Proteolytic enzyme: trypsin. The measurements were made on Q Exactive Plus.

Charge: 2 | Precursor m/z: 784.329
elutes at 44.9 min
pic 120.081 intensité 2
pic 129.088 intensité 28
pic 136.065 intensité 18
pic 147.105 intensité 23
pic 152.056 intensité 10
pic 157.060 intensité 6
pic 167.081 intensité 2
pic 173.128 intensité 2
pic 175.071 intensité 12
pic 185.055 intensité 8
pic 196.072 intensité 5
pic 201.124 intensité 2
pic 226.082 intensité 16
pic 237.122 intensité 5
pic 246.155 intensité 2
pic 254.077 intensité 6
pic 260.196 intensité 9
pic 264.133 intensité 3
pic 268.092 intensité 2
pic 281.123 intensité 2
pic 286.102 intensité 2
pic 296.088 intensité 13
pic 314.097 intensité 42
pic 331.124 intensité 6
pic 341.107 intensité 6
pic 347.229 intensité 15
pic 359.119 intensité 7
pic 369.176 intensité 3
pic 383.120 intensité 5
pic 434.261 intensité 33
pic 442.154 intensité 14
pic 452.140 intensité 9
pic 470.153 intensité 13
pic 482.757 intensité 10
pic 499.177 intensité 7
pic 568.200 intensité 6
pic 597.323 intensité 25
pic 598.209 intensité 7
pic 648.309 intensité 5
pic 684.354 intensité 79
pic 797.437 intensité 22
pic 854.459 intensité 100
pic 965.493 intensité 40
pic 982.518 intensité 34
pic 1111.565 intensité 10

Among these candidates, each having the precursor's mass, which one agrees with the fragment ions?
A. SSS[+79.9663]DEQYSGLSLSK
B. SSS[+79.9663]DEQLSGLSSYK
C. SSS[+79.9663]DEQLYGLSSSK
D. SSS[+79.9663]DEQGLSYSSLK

D.

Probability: 90%
Assignments: 157.06 is b2-H2O, 173.13 is internal-LS-CO, 175.07 is b2, 201.12 is internal-LS, 260.20 is y2, 347.23 is y3, 359.12 is b4-H3PO4, 434.26 is y4, 482.76 is y9-H2O^2, 597.32 is y5, 648.31 is y12-H3PO4^2, 684.35 is y6, 797.44 is y7, 854.46 is y8, 965.49 is y9-NH3, 982.52 is y9, 1111.57 is y10